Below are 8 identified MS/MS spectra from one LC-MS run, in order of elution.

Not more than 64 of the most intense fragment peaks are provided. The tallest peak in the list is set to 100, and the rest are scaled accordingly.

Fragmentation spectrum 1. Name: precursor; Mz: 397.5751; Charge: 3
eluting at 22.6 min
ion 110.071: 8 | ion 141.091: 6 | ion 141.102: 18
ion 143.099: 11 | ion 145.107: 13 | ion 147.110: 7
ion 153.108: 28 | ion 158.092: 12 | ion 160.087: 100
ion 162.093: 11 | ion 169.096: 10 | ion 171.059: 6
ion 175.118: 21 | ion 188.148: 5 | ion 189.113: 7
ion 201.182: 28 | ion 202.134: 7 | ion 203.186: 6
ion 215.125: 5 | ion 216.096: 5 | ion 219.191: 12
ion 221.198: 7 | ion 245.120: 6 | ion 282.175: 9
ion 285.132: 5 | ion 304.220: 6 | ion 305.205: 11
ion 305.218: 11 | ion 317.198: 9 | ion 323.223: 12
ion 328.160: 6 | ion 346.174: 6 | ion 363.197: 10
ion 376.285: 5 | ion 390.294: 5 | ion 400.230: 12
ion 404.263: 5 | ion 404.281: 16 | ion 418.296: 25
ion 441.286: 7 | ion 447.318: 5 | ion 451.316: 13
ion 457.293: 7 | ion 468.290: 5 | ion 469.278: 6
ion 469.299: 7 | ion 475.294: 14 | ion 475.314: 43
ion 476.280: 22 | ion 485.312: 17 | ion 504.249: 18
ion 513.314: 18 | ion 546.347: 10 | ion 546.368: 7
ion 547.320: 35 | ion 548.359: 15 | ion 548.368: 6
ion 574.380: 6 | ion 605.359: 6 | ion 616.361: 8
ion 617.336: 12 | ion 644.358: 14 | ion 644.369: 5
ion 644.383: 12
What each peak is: 175.118 [y1]; 504.249 [y4]; 617.336 [y5]; 404.281 [b1]; 475.314 [b2]; 574.380 [b3]; 158.092 [y1-NH3]; 376.285 [a1]; 447.318 [a2]
Assignment: [iTRAQ8plex]-VAVLSQNR (0.85); [iTRAQ8plex]-LGAPALTSR isolated at M+1 (0.10)
The evidence is split between these peptides.
Matched intensity: 17%

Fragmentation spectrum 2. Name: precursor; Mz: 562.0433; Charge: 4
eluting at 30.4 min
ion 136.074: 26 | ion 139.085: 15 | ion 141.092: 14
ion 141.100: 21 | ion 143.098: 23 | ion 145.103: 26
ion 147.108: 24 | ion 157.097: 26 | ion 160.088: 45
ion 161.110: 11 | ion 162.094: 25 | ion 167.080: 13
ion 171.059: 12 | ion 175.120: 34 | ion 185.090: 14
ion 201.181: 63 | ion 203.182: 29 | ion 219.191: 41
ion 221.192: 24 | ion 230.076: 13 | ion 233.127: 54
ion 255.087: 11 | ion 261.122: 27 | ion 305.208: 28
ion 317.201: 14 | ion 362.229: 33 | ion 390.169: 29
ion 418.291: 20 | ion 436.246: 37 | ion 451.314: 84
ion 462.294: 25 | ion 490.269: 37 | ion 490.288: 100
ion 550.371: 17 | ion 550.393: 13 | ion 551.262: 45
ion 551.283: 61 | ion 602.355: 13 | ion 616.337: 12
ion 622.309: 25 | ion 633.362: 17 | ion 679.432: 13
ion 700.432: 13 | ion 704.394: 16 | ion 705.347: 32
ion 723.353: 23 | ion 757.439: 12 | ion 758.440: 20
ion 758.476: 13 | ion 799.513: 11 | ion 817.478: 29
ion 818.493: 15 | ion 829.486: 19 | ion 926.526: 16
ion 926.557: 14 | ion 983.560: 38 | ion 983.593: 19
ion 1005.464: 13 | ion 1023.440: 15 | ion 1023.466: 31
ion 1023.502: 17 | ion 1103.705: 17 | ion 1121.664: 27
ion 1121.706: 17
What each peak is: 451.314 [y1]; 550.393 [y2]; 679.432 [y3]; 436.246 [b1]; 551.283 [b2]; 622.309 [b3]; 723.353 [b4]; 1023.466 [b7]; 705.347 [b4-H2O]; 1005.464 [b7-H2O]; 136.074 [imm. Y]; 305.208 [whole tag]
Assignment: [iTRAQ8plex]-MDATANDVPSPYEVK[iTRAQ8plex] (0.99)
Matched intensity: 23% | Organism: Mus musculus

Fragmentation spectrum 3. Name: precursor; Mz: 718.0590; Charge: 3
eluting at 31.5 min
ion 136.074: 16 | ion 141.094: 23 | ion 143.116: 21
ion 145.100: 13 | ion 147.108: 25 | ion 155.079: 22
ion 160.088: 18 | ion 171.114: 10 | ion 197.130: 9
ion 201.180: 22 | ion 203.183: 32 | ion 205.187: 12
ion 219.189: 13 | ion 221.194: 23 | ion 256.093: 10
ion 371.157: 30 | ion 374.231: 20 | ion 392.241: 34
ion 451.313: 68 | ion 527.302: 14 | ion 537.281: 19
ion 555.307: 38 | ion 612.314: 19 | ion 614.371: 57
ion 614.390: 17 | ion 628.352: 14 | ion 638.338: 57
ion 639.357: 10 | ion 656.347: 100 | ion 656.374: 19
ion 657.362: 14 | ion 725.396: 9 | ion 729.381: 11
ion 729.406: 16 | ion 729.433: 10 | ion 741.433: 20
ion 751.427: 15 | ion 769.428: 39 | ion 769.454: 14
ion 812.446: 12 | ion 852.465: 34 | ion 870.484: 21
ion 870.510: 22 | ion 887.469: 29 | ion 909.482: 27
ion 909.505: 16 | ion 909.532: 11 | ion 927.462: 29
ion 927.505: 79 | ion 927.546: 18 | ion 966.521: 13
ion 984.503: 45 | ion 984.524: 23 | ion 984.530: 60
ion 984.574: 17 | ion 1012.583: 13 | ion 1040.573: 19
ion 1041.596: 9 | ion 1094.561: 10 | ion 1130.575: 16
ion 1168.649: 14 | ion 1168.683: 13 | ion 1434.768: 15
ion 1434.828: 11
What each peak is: 451.313 [y1]; 614.390 [y2]; 729.406 [y3]; 887.469 [y5]; 984.530 [y6]; 392.241 [b1]; 555.307 [b2]; 656.347 [b3]; 769.428 [b4]; 870.484 [b5]; 927.505 [b6]; 1040.573 [b7]; 1168.649 [b8]; 812.446 [y4-H2O]; 966.521 [y6-H2O]; 1094.561 [y7-H2O]; 638.338 [b3-H2O]; 751.427 [b4-H2O]; 852.465 [b5-H2O]; 909.505 [b6-H2O]; 628.352 [a3]; 155.079 [internal PG]; 371.157 [internal PGTD]; 136.074 [imm. Y]
Assignment: [iTRAQ8plex]-SYTITGLQPGTDYK[iTRAQ8plex] (0.99)
Matched intensity: 51% | Organism: Mus musculus

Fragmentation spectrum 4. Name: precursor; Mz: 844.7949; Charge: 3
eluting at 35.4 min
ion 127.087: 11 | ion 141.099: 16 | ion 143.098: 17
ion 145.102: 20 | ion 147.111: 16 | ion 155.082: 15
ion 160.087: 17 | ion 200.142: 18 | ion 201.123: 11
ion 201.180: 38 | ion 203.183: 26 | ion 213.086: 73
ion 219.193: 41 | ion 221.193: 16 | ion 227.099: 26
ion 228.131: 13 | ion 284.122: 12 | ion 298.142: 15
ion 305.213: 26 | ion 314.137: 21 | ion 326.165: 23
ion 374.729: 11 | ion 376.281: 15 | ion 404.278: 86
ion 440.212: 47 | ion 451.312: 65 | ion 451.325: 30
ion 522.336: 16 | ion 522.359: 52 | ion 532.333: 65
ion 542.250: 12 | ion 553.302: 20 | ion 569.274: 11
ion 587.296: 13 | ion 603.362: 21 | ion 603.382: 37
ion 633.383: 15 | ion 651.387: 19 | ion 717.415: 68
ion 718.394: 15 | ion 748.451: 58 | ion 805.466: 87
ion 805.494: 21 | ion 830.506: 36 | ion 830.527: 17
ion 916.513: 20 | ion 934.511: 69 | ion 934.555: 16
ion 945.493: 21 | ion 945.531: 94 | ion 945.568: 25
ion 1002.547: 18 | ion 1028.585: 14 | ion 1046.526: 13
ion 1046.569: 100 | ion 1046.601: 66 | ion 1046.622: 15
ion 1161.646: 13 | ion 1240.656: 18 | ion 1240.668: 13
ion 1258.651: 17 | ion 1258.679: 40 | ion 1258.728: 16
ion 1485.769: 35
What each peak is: 451.312 [y1]; 522.359 [y2]; 651.387 [y3]; 748.451 [y4]; 374.729 [y4++]; 805.466 [y5]; 934.511 [y6]; 1161.646 [y8]; 404.278 [b1]; 532.333 [b2]; 603.382 [b3]; 717.415 [b4]; 830.506 [b5]; 945.531 [b6]; 1046.569 [b7]; 1258.651 [b9]; 1485.769 [b11]; 633.383 [y3-H2O]; 916.513 [y6-H2O]; 1028.585 [b7-H2O]; 1240.656 [b9-H2O]; 376.281 [a1]; 127.087 [internal GP-CO]; 155.082 [internal GP]; 213.086 [internal PD]; 227.099 [internal PE]; 228.131 [internal NL]; 284.122 [internal EGP]; 440.212 [internal PDIN]; 305.213 [whole tag]
Assignment: [iTRAQ8plex]-VQANLDTPDINIEGPEAK[iTRAQ8plex] (0.99)
Matched intensity: 63% | Organism: Mus musculus

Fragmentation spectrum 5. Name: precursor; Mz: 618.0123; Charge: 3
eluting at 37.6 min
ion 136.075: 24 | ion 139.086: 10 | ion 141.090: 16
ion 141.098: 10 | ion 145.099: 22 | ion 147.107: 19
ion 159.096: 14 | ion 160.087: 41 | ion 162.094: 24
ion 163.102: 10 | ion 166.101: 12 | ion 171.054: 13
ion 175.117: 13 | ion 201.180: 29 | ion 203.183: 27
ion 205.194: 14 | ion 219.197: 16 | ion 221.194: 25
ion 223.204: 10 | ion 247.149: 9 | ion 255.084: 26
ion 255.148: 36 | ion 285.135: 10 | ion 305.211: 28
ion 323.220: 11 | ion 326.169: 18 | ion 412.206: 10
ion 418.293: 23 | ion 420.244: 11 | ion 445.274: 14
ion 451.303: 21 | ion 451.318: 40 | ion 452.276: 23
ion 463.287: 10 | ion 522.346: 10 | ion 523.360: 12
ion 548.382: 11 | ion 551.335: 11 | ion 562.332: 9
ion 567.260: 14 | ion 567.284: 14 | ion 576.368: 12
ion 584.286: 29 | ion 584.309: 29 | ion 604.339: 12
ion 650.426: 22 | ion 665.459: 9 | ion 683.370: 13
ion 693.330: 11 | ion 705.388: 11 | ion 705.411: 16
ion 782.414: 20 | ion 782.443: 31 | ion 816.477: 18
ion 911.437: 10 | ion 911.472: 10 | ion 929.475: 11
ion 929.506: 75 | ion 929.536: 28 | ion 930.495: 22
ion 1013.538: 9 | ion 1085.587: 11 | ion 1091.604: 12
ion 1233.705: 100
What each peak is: 451.318 [y1]; 665.459 [y3]; 420.244 [b1]; 693.330 [b4]; 911.437 [b6]; 136.075 [imm. Y]; 305.211 [whole tag]
Assignment: [iTRAQ8plex]-DEGSFAYLTIK[iTRAQ8plex] (0.90)
Matched intensity: 11% | Organism: Mus musculus

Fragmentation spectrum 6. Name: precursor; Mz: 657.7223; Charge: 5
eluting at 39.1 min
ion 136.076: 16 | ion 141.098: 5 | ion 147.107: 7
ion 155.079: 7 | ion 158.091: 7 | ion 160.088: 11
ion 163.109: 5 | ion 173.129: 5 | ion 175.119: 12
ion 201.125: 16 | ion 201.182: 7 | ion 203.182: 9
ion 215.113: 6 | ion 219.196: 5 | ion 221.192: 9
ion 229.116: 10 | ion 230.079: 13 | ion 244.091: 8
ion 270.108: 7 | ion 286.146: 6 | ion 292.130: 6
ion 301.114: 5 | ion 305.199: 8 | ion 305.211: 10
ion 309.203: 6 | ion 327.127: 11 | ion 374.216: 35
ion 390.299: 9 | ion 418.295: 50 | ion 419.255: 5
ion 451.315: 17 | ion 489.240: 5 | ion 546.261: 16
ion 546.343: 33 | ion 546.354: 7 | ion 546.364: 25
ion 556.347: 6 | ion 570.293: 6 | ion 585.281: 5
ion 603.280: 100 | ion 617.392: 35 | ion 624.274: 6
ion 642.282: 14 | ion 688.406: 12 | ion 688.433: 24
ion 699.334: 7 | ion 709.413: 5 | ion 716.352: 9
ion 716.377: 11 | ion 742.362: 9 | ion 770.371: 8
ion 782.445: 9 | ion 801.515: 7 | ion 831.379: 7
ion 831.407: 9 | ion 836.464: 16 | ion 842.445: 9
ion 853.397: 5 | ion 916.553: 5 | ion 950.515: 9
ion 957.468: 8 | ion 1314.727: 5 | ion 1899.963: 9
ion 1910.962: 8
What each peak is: 175.119 [y1]; 374.216 [y4]; 489.240 [y5]; 546.261 [y6]; 603.280 [y7]; 716.377 [y8]; 831.407 [y9]; 418.295 [b1]; 546.354 [b2]; 617.392 [b3]; 688.433 [b4]; 801.515 [b5]; 916.553 [b6]; 158.091 [y1-NH3]; 215.113 [y2-NH3]; 286.146 [y3-NH3]; 585.281 [y7-H2O]; 699.334 [y8-NH3]; 1910.962 [b16-H2O]; 390.299 [a1]; 173.129 [internal SL-CO]; 201.125 [internal SL]; 229.116 [internal LD]; 230.079 [internal DN]; 244.091 [internal NE]; 301.114 [internal GGDA]; 305.211 [whole tag]
Assignment: [iTRAQ8plex]-LQAALDNEAGGRPAMEPGNGSLDLGGDAAGR (0.90)
Matched intensity: 55% | Organism: Mus musculus

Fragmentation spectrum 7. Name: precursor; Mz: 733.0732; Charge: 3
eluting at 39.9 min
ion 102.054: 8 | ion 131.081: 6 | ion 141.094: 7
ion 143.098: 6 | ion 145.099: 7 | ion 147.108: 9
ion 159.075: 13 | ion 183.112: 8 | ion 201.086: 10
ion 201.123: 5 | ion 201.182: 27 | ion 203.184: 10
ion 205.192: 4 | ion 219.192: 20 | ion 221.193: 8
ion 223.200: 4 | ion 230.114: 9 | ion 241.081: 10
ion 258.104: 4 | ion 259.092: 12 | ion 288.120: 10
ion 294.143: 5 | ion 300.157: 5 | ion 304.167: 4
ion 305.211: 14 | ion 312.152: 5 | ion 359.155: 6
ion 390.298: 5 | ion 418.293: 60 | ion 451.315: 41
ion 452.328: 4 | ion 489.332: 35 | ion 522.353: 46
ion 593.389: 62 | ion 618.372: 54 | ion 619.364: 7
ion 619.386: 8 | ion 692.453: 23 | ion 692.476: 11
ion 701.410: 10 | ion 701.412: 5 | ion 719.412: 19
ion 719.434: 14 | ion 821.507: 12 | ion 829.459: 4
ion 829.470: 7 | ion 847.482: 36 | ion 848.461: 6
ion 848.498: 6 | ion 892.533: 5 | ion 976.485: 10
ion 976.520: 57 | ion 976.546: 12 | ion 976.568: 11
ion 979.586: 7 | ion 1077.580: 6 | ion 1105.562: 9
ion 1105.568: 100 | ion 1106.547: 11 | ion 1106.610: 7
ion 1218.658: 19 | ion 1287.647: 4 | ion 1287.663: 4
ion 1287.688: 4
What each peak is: 451.315 [y1]; 522.353 [y2]; 593.389 [y3]; 692.453 [y4]; 821.507 [y5]; 892.533 [y6]; 979.586 [y7]; 418.293 [b1]; 489.332 [b2]; 618.372 [b3]; 719.434 [b4]; 847.482 [b5]; 976.520 [b6]; 1105.568 [b7]; 1218.658 [b8]; 701.412 [b4-H2O]; 829.470 [b5-H2O]; 1287.663 [b9-H2O]; 390.298 [a1]; 131.081 [internal SA-CO]; 159.075 [internal SA]; 183.112 [internal IS-H2O]; 201.086 [internal AE]; 201.123 [internal IS]; 230.114 [internal TQ]; 241.081 [internal EE-H2O]; 259.092 [internal EE]; 359.155 [internal ETQ]; 102.054 [imm. E]; 305.211 [whole tag]
Assignment: [iTRAQ8plex]-LAETQEEISAEVAAK[iTRAQ8plex] (0.99)
Matched intensity: 71% | Organism: Mus musculus

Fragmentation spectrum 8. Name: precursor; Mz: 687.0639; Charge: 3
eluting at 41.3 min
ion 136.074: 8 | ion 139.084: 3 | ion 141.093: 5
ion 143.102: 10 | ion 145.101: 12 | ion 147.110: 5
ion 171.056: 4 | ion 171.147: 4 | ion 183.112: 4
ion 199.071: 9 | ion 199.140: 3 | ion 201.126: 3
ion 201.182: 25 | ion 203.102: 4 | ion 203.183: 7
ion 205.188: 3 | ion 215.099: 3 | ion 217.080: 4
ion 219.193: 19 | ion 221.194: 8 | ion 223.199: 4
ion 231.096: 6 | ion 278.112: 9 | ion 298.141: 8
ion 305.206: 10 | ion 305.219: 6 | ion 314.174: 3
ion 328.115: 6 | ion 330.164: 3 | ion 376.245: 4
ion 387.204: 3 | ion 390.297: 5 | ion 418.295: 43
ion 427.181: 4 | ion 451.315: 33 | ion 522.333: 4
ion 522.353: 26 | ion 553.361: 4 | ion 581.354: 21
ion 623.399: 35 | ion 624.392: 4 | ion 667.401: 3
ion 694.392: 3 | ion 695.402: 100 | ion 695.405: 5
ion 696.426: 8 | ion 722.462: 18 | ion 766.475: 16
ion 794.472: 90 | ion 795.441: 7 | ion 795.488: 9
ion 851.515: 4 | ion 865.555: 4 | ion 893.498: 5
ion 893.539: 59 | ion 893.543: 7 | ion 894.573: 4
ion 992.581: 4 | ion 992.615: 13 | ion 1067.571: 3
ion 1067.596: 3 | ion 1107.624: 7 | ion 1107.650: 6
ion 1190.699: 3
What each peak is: 451.315 [y1]; 522.353 [y2]; 623.399 [y3]; 722.462 [y4]; 851.515 [y5]; 1067.596 [y7]; 418.295 [b1]; 581.354 [b2]; 695.402 [b3]; 794.472 [b4]; 893.539 [b5]; 992.615 [b6]; 1107.624 [b7]; 390.297 [a1]; 553.361 [a2]; 667.401 [a3]; 766.475 [a4]; 199.071 [internal DT-H2O]; 203.102 [internal TE-CO]; 217.080 [internal DT]; 231.096 [internal TE]; 278.112 [internal YN]; 330.164 [internal TEV]; 136.074 [imm. Y]
Assignment: [iTRAQ8plex]-LYNVVVDTEVTAK[iTRAQ8plex] (0.99)
Matched intensity: 68% | Organism: Mus musculus

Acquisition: The sample under study is from Mus musculus. Sample details: material: cultured fibroblast cells; time: 24 h treatment; medium: DMEM with 10% fetal bovine serum; mixed in run: normal NIH-3T3 and Ras-transformed NIH-3T3 cells treated with vehicle (DMSO), geldanamycin, PU-H71 or pochoxime A. Proteins were cut into peptides with trypsin. The instrument was TripleTOF 5600.